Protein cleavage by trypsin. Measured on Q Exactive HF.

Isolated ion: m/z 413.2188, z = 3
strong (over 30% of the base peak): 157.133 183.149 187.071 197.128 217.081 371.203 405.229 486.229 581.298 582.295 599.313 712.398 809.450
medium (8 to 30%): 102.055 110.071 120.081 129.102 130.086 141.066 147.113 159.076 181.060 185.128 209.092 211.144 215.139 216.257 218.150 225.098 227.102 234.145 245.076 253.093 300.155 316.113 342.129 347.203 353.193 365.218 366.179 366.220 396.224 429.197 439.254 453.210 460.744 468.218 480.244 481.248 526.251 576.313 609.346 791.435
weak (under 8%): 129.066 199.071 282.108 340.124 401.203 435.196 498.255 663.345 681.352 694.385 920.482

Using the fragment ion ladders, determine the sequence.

The 3+ precursor at m/z 413.2188 corresponds to a neutral mass of 1236.635 Da.

y ladder, starting at 19.018 for water plus a proton, read from the C-terminus:
y1 147.113: +128.095 = K
y2 234.145: +87.032 = S
y3 371.203: +137.058 = H
y4 486.229: +115.026 = D
y5 599.313: +113.084 = L/I
y6 712.398: +113.085 = L/I
y7 809.450: +97.052 = P
Remainder from the last y ion to MH+: 428.19 = a stretch that the mass alone does not identify

From a start of one proton (1.007), the b ions read from the N-terminal end:
b2 185.128: +184.121 = a gap that fits A + L/I (order open)
b3 300.155: +115.027 = D
b4 429.197: +129.042 = E
b5 526.251: +97.054 = P

Reading, N- to C-terminus: (184.121 Da)DEPLLDHSK (unresolved stretches are given as masses). Mass does not tell L from I, so L stands for either.

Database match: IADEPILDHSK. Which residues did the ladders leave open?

IA accounts for the 184.121 gap (calc. 184.121).
The peptide's calculated mass is 1236.635 Da.

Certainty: 99%
Annotation:
102.055 → imm E
110.071 → imm H
129.102 → y1-18
130.086 → y1-17
147.113 → y1
157.133 → a2
159.076 → internal-AD-28
183.149 → internal-PI-28
185.128 → b2
187.071 → internal-AD
209.092 → internal-EP-18
211.144 → internal-PI
217.081 → internal-DE-28
225.098 → internal-HS
227.102 → internal-EP
234.145 → y2
245.076 → internal-DE
253.093 → internal-DH
300.155 → b3
316.113 → internal-ADE
340.124 → internal-DHS
342.129 → internal-DEP
353.193 → y3-18
366.179 → internal-LDH
371.203 → y3
396.224 → y7-18(2+)
401.203 → a4
405.229 → y7(2+)
429.197 → b4
439.254 → internal-PILD
453.210 → internal-LDHS
460.744 → y8-18(2+)
468.218 → y4-18
486.229 → y4
498.255 → a5
526.251 → b5
576.313 → internal-PILDH
581.298 → y5-18
599.313 → y5
663.345 → internal-PILDHS
694.385 → y6-18
712.398 → y6
791.435 → y7-18
809.450 → y7
920.482 → y8-18